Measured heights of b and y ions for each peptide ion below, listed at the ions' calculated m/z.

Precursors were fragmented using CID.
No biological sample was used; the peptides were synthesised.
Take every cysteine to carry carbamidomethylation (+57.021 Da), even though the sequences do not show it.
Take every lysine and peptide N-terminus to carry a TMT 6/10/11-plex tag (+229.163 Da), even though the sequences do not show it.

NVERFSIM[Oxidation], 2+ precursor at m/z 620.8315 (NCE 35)
279.1373; 4 y2
344.2131; 9 b1
364.7163; 10 b4^2
438.2505; 5 b5^2
443.2816; 6 b2
481.7665; 26 b6^2
513.2377; 2 y4
538.3085; 100 b7^2
572.3242; 26 b3
669.3389; 13 y5
728.4252; 3 b4
798.3815; 6 y6
875.4937; 1 b5
897.4499; 9 y7
962.5257; 5 b6
1075.6097; 11 b7

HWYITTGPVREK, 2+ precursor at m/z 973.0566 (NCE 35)
367.2291; 72 b1
376.2757; 22 y1
505.3183; 9 y2
553.3084; 65 b2
615.3744; 3 y9^2
642.8505; 1 b9^2
661.4194; 19 y3
696.9061; 4 y10^2
716.3718; 100 b3
720.9011; 5 b10^2
760.4879; 3 y4
785.4224; 6 b11^2
789.9457; 34 y11^2
829.4558; 73 b4
857.5406; 29 y5
914.5621; 69 y6
930.5035; 28 b5

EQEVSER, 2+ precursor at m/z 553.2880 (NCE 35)
175.1190; 26 y1
304.1616; 7 y2
310.1559; 2 y5^2
359.2128; 22 b1
374.1852; 11 y6^2
391.1936; 8 y3
487.2714; 25 b2
490.2620; 82 y4
616.3140; 100 b3
619.3046; 10 y5
715.3824; 53 b4
747.3632; 39 y6
802.4144; 29 b5
931.4570; 71 b6

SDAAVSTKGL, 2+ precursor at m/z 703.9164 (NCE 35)
317.2022; 9 b1
432.2292; 83 b2
488.3055; 1 y8^2
503.2663; 20 b3
545.8189; 2 y9^2
546.3813; 23 y3
574.3034; 48 b4
609.8583; 56 b8^2
638.3691; 31 b9^2
647.4290; 62 y4
673.3718; 53 b5
734.4610; 65 y5
760.4039; 12 b6
833.5294; 32 y6
861.4515; 5 b7
904.5665; 29 y7
975.6036; 100 y8
1090.6306; 15 y9
1275.7308; 1 b9